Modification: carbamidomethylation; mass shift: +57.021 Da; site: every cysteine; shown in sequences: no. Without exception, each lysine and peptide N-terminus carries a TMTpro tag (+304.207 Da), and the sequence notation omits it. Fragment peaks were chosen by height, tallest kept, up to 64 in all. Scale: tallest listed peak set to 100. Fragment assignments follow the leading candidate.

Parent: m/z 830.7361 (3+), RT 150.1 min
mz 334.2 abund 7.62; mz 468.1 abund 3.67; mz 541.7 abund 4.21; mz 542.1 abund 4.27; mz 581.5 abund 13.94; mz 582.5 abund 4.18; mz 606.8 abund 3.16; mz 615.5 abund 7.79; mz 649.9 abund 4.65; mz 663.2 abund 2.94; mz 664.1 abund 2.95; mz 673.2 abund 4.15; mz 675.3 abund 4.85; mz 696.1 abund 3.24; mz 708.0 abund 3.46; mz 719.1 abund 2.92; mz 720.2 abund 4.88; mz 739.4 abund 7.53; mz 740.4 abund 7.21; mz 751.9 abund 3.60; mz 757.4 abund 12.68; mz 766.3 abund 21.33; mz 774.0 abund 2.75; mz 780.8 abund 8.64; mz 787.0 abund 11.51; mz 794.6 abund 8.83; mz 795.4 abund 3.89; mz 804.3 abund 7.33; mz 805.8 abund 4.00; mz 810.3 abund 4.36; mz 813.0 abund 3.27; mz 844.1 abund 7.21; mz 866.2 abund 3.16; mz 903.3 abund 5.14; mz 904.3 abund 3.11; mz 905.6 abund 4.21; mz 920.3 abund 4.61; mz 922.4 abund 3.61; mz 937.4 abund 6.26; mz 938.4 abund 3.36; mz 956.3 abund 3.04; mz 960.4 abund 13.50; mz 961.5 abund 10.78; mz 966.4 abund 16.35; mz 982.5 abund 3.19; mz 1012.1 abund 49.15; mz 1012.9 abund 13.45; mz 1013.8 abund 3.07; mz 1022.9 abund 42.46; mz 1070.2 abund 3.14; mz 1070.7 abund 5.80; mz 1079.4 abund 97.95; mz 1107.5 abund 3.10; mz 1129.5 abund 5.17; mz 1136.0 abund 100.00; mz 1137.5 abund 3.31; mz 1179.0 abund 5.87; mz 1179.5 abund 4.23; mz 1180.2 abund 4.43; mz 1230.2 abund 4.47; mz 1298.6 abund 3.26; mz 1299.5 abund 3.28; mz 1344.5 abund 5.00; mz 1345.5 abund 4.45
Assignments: 334.2 = y3, 468.1 = b1, 766.3 = b10++, 794.6 = b11++, 804.3 = y7, 937.4 = b6, 938.4 = b6 isotope, 960.4 = y9, 966.4 = b14++, 1012.1 = y18++, 1022.9 = b15++, 1079.4 = b16++, 1136.0 = b17++, 1179.0 = b18++, 1344.5 = b9, 1345.5 = b9 isotope
Top candidate: YLPDGSYEDWGVDELIISD [probable]
Molecular formula: C107[13C]7H165N21[15N]2O39 | Precursor mass error: +2.2 ppm | Share of listed intensity explained: 62% | Bond coverage: 11 of 18 | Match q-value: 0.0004 | Neutral mass: 2489.186 Da

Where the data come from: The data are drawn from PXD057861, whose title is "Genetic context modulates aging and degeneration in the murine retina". Organism(s): Mus musculus. Conditions of this sample: material: retina; mixed conditions: nine mouse strains at 4, 12 and 18 months, both sexes, plus pooled carrier channel. Proteins were cut into peptides with trypsin. Peptides were fragmented with CID and the spectra were recorded on Orbitrap Eclipse. Fragments were measured at unit resolution, so match them within 0.5 m/z.